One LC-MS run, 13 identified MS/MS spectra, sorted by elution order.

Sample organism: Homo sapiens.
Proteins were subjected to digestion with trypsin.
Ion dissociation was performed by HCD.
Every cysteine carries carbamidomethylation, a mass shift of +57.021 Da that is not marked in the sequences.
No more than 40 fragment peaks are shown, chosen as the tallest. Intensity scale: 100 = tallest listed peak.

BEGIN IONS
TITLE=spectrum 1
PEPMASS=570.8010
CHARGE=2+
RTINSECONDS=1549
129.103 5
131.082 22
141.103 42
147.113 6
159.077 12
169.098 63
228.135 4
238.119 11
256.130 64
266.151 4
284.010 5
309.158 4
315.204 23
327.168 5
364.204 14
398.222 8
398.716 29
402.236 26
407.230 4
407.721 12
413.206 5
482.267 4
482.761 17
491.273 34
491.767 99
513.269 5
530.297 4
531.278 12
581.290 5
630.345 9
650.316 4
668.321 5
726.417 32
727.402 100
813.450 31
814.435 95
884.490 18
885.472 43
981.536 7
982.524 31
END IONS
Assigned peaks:
y_1-H2O: 129.103
a_2: 131.082
int. AP-CO: 141.103
y_1: 147.113
b_2: 159.077
int. AP: 169.098
a_3: 228.135
b_3-H2O: 238.119
b_3: 256.130
b_4-H2O: 309.158
y_3: 315.204
b_4: 327.168
y_7^2+: 364.204
y_8-H2O^2+: 398.716
y_4: 402.236
y_8^2+: 407.721
int. SPVQ(deam): 413.206
y_10-H2O^2+: 482.761
y_10^2+: 491.767
y_5-H2O: 513.269
y_5: 531.278
y_6: 630.345
y_7: 727.402
y_8: 814.435
y_9: 885.472
y_10: 982.524
Suggested sequence: SAPASPVQ(deam)SPAK (secure, 99%)
Modified residues: deamidation on Q8 | Theoretical neutral mass: 1139.5823 Da | Matched intensity: 82% | Cleavages seen: 9 of 11

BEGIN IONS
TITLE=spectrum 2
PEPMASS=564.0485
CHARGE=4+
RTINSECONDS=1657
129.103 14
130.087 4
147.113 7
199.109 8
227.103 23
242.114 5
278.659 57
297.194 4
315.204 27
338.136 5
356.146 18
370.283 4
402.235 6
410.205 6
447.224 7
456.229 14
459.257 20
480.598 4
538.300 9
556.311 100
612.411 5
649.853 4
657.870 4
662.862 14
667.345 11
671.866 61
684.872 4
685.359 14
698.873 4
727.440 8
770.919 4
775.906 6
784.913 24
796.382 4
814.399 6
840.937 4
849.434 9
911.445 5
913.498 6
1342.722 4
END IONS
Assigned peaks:
b_2^2+: 129.103
y_1-NH3: 130.087
y_1: 147.113
int. PE-CO: 199.109
int. PE: 227.103
int. PGS: 242.114
y_6^2+: 278.659
y_3-H2O: 297.194
y_3: 315.204
int. PEE-H2O: 338.136
int. PEE: 356.146
b_3: 370.283
y_4: 402.235
int. PGSPA: 410.205
y_9-H2O^2+: 447.224
y_9^2+: 456.229
y_5: 459.257
b_13^3+: 480.598
y_6-H2O: 538.300
y_6: 556.311
b_5: 612.411
b_12-H2O^2+: 662.862
y_7-H2O: 667.345
b_12^2+: 671.866
y_7: 685.359
b_6: 727.440
b_14-H2O^2+: 775.906
b_14^2+: 784.913
y_8-H2O: 796.382
y_8: 814.399
b_15^2+: 849.434
y_9: 911.445
b_8: 913.498
b_12: 1342.722
Suggested sequence: KKLELDGEKETAPEEPGSPAK (secure, 99%)
Modified residues: none | Theoretical neutral mass: 2252.1536 Da | Matched intensity: 96% | Cleavages seen: 13 of 20

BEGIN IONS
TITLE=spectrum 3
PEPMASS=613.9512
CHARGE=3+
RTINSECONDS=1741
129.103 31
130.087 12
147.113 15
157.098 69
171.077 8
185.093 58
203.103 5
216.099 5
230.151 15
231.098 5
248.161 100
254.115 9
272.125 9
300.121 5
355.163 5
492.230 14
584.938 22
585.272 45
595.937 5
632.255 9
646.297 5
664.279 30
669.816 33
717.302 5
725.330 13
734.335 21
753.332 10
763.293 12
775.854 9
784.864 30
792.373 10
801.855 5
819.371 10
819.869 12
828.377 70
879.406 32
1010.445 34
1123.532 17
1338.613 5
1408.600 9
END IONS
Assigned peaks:
y_1-H2O: 129.103
y_1-NH3: 130.087
y_1: 147.113
a_2: 157.098
b_2: 185.093
int. TE-CO: 203.103
int. SQ: 216.099
y_2-H2O: 230.151
int. TE: 231.098
y_2: 248.161
b_3-H2O: 254.115
b_3: 272.125
b_4-H2O: 355.163
y_4: 492.230
y_16^3+: 584.938
y_16^3+ 13C: 585.272
y_6: 664.279
y_12^2+: 669.816
b_7: 717.302
y_13-H2O^2+: 725.330
y_13^2+: 734.335
y_14-H2O^2+: 775.854
y_14^2+: 784.864
y_7: 792.373
y_15-H2O^2+: 819.371
y_15-NH3^2+: 819.869
y_15^2+: 828.377
y_8: 879.406
y_9: 1010.445
y_10: 1123.532
y_12: 1338.613
Suggested sequence: SPSTESQLMSKGDEDTK (secure, 99%)
Modified residues: none | Theoretical neutral mass: 1838.8204 Da | Matched intensity: 92% | Cleavages seen: 13 of 16

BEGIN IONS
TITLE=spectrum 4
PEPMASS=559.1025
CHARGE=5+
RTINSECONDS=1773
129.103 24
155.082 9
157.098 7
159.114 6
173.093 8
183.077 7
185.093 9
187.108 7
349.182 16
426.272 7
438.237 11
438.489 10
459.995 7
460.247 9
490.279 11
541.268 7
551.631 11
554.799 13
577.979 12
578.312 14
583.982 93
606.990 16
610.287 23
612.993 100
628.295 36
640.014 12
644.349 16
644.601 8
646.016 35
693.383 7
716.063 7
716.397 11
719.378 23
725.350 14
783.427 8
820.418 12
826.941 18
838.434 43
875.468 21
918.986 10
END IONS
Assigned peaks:
y_1-H2O: 129.103
int. SP-CO: 157.098
int. VS-CO: 159.114
a_2: 173.093
b_2-H2O: 183.077
int. SP: 185.093
int. VS: 187.108
int. KSPL: 426.272
y_9^2+: 490.279
b_5-H2O: 541.268
y_15^3+: 551.631
y_10^2+: 554.799
y_16^3+: 583.982
y_17^3+: 612.993
b_6-H2O: 628.295
y_18^3+: 646.016
y_6: 693.383
y_20^3+: 716.063
y_20^3+ 13C: 716.397
y_13^2+: 719.378
b_7-H2O: 725.350
y_14^2+: 783.427
y_15^2+: 826.941
b_8-H2O: 838.434
y_16^2+: 875.468
y_17^2+: 918.986
Suggested sequence: EAETKSPLVSPSKSLEEGTKKTETSK (probable, 90%)
Modified residues: none | Theoretical neutral mass: 2790.4498 Da | Matched intensity: 76% | Cleavages seen: 10 of 25

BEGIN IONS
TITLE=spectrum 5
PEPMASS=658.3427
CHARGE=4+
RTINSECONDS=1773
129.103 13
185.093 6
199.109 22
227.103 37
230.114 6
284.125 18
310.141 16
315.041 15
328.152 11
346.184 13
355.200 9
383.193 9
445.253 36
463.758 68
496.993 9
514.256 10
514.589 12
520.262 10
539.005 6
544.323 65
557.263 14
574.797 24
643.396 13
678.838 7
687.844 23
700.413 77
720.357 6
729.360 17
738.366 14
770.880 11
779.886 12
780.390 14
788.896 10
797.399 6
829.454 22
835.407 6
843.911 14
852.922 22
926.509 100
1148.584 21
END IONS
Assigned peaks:
int. EP-CO: 199.109
int. EP: 227.103
int. TQ: 230.114
int. PEG: 284.125
int. TEP-H2O: 310.141
int. TEP: 328.152
y_3: 346.184
int. PEGV: 383.193
y_4: 445.253
y_9^2+: 463.758
y_5: 544.323
int. PETTQ: 557.263
b_11^2+: 574.797
y_6: 643.396
b_13-H2O^2+: 678.838
b_13^2+: 687.844
y_7: 700.413
b_14^2+: 738.366
b_15-H2O^2+: 779.886
b_15-H2O^2+ 13C: 780.390
b_15^2+: 788.896
y_15-H2O^2+: 797.399
y_8: 829.454
b_16-H2O^2+: 843.911
b_16^2+: 852.922
y_9: 926.509
b_11: 1148.584
Suggested sequence: KTETSKAATTEPETTQPEGVVVNGR (probable, 90%)
Modified residues: none | Theoretical neutral mass: 2629.3195 Da | Matched intensity: 84% | Cleavages seen: 11 of 24

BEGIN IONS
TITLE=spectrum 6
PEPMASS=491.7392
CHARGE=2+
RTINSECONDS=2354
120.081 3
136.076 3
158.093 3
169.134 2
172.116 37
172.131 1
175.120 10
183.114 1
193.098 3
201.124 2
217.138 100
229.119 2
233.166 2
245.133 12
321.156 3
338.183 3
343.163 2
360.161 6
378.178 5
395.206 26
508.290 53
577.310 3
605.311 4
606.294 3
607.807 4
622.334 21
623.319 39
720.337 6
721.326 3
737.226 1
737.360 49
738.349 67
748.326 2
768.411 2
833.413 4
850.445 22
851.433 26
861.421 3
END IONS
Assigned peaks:
imm(Y): 136.076
y_1-NH3: 158.093
y_1: 175.120
int. LD-CO: 201.124
a_2: 217.138
int. LD: 229.119
b_2: 245.133
y_2-NH3: 321.156
y_2: 338.183
b_3: 360.161
y_3-NH3: 378.178
y_3: 395.206
y_4: 508.290
y_5-NH3: 606.294
y_5: 623.319
y_6-H2O: 720.337
y_6-NH3: 721.326
y_6: 738.349
y_7-H2O: 833.413
y_7: 851.433
Suggested sequence: MLDN(deam)LGYR (secure, 99%)
Modified residues: deamidation on N4 | Theoretical neutral mass: 981.4590 Da | Matched intensity: 70% | Cleavages seen: 7 of 7

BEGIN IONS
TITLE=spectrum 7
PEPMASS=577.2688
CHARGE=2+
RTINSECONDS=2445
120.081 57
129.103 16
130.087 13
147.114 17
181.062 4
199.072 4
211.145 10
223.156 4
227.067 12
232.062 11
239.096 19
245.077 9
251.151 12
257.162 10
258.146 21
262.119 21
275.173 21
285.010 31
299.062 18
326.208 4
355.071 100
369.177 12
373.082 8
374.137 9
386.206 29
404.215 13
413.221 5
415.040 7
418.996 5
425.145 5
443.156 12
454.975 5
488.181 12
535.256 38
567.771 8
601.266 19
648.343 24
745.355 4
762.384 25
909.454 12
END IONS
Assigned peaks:
imm(F): 120.081
y_1-H2O: 129.103
y_1-NH3: 130.087
y_1: 147.114
b_2-H2O: 227.067
b_2: 245.077
y_2-H2O: 257.162
y_2-NH3: 258.146
int. FN: 262.119
y_2: 275.173
b_3-H2O: 374.137
y_3-H2O: 386.206
y_3: 404.215
b_4-H2O: 488.181
y_4: 535.256
b_5-H2O: 601.266
y_5: 648.343
y_6-NH3: 745.355
y_6: 762.384
y_7: 909.454
Suggested sequence: Q(deam)DFNLMEQK (secure, 99%)
Modified residues: deamidation on Q1 | Theoretical neutral mass: 1152.5121 Da | Matched intensity: 57% | Cleavages seen: 7 of 8

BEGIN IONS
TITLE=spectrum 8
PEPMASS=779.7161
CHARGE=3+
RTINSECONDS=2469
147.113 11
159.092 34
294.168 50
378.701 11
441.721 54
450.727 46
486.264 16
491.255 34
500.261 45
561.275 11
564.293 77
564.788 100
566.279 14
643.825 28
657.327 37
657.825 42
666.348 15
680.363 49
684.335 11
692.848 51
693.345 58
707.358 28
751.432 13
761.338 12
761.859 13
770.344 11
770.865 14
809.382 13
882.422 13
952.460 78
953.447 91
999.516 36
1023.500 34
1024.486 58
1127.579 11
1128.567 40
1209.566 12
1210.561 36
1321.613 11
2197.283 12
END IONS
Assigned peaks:
y_1: 147.113
imm(W): 159.092
b_2: 294.168
b_6^2+: 378.701
b_8-H2O^2+: 441.721
b_8^2+: 450.727
b_9-H2O^2+: 491.255
b_9^2+: 500.261
b_10^2+: 564.788
b_5: 657.327
b_11^2+: 657.825
b_12-H2O^2+: 684.335
b_12^2+: 693.345
y_6: 707.358
b_8-H2O: 882.422
y_9: 952.460
b_9: 999.516
y_10: 1023.500
b_10: 1128.567
y_11: 1209.566
y_12-NH3: 1321.613
Suggested sequence: HRPHEVGSVQ(deam)WAGSTFGPMQK (probable, 95%)
Modified residues: deamidation on Q10 | Theoretical neutral mass: 2336.1120 Da | Matched intensity: 59% | Cleavages seen: 10 of 20

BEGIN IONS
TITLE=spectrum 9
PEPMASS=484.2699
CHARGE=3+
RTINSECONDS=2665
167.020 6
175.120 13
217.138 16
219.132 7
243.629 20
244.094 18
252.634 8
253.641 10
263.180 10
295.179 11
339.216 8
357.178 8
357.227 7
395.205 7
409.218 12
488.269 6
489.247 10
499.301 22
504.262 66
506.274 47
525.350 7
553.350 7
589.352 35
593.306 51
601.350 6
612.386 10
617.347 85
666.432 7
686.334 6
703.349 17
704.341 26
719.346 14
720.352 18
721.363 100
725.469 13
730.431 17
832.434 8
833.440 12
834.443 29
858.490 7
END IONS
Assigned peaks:
y_1: 175.120
b_4-H2O^2+: 243.629
b_4^2+: 252.634
y_4^2+: 253.641
b_3-H2O: 339.216
b_3: 357.227
y_3: 409.218
y_4-H2O: 488.269
y_4-NH3: 489.247
b_4: 504.262
y_4: 506.274
b_5-CH4SO: 553.350
a_5: 589.352
y_5: 593.306
b_5: 617.347
b_6-CH4SO: 666.432
y_6-H2O: 703.349
y_6-NH3: 704.341
y_6: 721.363
b_6: 730.431
y_7: 834.443
b_7: 858.490
Suggested sequence: RVTM(ox)ILQSPSFR (secure, 99%)
Modified residues: oxidation on M4 | Theoretical neutral mass: 1449.7762 Da | Matched intensity: 75% | Cleavages seen: 8 of 11

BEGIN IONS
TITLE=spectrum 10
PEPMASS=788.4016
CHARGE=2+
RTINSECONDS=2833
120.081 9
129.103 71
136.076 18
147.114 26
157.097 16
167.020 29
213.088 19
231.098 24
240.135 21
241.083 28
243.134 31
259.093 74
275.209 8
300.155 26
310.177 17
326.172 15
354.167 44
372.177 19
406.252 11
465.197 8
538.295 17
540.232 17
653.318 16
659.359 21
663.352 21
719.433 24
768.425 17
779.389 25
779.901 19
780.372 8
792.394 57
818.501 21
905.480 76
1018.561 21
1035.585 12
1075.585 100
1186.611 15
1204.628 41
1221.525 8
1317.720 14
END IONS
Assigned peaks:
y_1-H2O: 129.103
y_1: 147.114
a_2: 231.098
b_2-H2O: 241.083
int. EL: 243.134
b_2: 259.093
y_2: 275.209
int. LEG: 300.155
b_3-H2O: 354.167
b_3: 372.177
y_3: 406.252
y_9^2+: 538.295
b_5-H2O: 540.232
b_6-H2O: 653.318
y_11^2+: 659.359
y_5: 663.352
y_6: 792.394
y_7: 905.480
y_8: 1018.561
y_9: 1075.585
y_10-H2O: 1186.611
y_10: 1204.628
y_11: 1317.720
Suggested sequence: EELEGLIQ(deam)EQMKK (secure, 98%)
Modified residues: deamidation on Q8 | Theoretical neutral mass: 1574.7862 Da | Matched intensity: 73% | Cleavages seen: 10 of 12

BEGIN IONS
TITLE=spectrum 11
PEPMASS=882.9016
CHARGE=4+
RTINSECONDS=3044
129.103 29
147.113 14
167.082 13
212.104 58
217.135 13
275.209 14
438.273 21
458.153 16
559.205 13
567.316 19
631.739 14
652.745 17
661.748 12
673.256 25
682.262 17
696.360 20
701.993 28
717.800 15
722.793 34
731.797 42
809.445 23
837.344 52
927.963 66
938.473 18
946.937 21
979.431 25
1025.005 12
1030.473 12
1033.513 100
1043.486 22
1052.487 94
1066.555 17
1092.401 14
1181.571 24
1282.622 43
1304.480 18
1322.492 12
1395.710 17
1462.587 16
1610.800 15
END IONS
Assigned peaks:
y_1-H2O: 129.103
y_1: 147.113
int. PN: 212.104
y_2: 275.209
y_3: 438.273
y_4: 567.316
y_5: 696.360
y_6: 809.445
y_15^2+: 927.963
y_17-NH3^2+: 1025.005
y_17^2+: 1033.513
y_8: 1066.555
y_9: 1181.571
y_10: 1282.622
y_11: 1395.710
y_13: 1610.800
Suggested sequence: (ac)-GDEDTKDDSEETVPNPFSQLTDQELEEYKK (probable, 85%); another sequence or form (outside chance, 15%)
Modified residues: acetylation on the N-terminus | Theoretical neutral mass: 3527.5587 Da | Matched intensity: 47% | Cleavages seen: 13 of 29

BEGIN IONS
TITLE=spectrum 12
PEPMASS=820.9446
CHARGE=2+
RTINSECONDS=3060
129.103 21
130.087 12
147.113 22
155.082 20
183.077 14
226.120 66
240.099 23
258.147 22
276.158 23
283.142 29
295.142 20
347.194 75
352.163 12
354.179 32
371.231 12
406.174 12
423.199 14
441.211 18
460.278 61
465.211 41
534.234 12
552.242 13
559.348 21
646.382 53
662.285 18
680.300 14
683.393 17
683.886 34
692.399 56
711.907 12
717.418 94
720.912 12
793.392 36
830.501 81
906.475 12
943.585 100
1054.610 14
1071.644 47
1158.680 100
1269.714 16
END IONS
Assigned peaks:
y_1-H2O: 129.103
y_1-NH3: 130.087
y_1: 147.113
int. GP: 155.082
b_2-H2O: 183.077
int. PQ: 226.120
b_3-H2O: 240.099
y_2-H2O: 258.147
y_2: 276.158
int. GPQ: 283.142
y_3: 347.194
int. AGPQ: 354.179
int. LASV: 371.231
int. PQSQ: 441.211
y_4: 460.278
b_5-H2O: 465.211
b_6-H2O: 552.242
y_5: 559.348
y_6: 646.382
b_7-H2O: 680.300
y_13-H2O^2+: 683.393
y_13-NH3^2+: 683.886
y_13^2+: 692.399
y_14-H2O^2+: 711.907
y_7: 717.418
y_14^2+: 720.912
b_8-H2O: 793.392
y_8: 830.501
b_9-H2O: 906.475
y_9: 943.585
y_10-NH3: 1054.610
y_10: 1071.644
y_11: 1158.680
y_12-NH3: 1269.714
Suggested sequence: (ac)-SAGPQSQLLASVIAEK (probable, 90%)
Modified residues: acetylation on the N-terminus | Theoretical neutral mass: 1639.8781 Da | Matched intensity: 93% | Cleavages seen: 13 of 15

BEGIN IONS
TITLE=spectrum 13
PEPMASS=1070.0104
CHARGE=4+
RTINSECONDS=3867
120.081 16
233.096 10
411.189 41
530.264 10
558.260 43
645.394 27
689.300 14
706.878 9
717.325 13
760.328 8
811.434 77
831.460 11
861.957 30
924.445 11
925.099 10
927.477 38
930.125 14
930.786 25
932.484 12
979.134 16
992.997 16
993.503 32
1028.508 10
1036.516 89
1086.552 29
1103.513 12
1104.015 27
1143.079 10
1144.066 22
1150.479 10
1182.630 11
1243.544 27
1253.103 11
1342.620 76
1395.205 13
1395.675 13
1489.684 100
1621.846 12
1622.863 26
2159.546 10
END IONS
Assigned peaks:
imm(F): 120.081
int. MT: 233.096
b_4: 411.189
a_5: 530.264
b_5: 558.260
y_6: 645.394
b_6: 689.300
b_7: 760.328
y_15^2+: 811.434
y_8: 831.460
y_16^2+: 861.957
y_17^2+: 927.477
y_26^3+: 930.125
y_27^3+: 979.134
y_18^2+: 992.997
y_18^2+ 13C: 993.503
y_19^2+: 1036.516
b_21^2+: 1103.513
b_21^2+ 13C: 1104.015
y_21^2+: 1143.079
b_12: 1243.544
b_13: 1342.620
b_14: 1489.684
y_15: 1621.846
Suggested sequence: (pyro)-QIADFMASTSHAVFPTSSMNVSMMTPINDLHTADSLNLAK (probable, 90%)
Modified residues: cyclisation to pyroglutamate on the N-terminus | Theoretical neutral mass: 4275.9949 Da | Matched intensity: 76% | Cleavages seen: 15 of 39